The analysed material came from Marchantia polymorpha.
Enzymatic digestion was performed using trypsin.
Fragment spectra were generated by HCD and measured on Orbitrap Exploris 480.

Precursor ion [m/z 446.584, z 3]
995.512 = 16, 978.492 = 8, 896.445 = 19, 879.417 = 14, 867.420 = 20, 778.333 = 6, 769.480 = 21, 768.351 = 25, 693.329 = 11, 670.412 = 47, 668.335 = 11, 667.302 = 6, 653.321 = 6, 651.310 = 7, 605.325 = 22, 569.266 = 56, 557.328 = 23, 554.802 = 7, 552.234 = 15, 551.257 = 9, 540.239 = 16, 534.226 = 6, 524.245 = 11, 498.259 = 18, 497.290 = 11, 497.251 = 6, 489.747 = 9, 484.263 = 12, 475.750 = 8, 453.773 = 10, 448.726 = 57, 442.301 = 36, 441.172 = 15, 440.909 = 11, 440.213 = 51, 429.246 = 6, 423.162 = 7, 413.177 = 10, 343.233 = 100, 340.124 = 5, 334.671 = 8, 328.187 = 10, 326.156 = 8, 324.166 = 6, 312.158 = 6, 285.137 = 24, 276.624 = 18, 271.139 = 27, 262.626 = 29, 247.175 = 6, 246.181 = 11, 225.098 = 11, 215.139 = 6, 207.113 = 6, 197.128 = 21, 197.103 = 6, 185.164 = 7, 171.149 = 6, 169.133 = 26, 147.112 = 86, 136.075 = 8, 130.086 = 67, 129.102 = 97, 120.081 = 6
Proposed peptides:
- KTDSHVIDVPVK (99%)
Mods: none
Molecular formula: C59H100N16O19
Intensity explained: 79%
Bonds covered: 11 of 11
Taxon: Marchantia polymorpha
Observed mass: 1336.730 Da
Stretches of unproven order: none
Peaks accounted for: 147.112 (y1); 246.181 (y2); 343.233 (y3); 442.301 (y4); 557.328 (y5); 670.412 (y6); 769.480 (y7); 453.773 (y8^2+); 497.290 (y9^2+); 554.802 (y10^2+); 605.325 (y11^2+); 569.266 (b5); 285.137 (b5^2+); 668.335 (b6); 334.671 (b6^2+); 896.445 (b8); 448.726 (b8^2+); 995.512 (b9); 498.259 (b9^2+); 129.102 (y1-18); 130.086 (y1-17); 551.257 (b5-18); 552.234 (b5-17); 276.624 (b5-17^2+); 651.310 (b6-17); 326.156 (b6-17^2+); 879.417 (b8-17); 440.213 (b8-17^2+); 978.492 (b9-17); 489.747 (b9-17^2+); 440.909 (p-17^3+); 169.133 (internal-VP-28); 197.103 (internal-SH-28); 197.128 (internal-VP); 225.098 (internal-SH); 324.166 (internal-SHV); 328.187 (internal-VID); 340.124 (internal-DSH); 441.172 (internal-TDSH)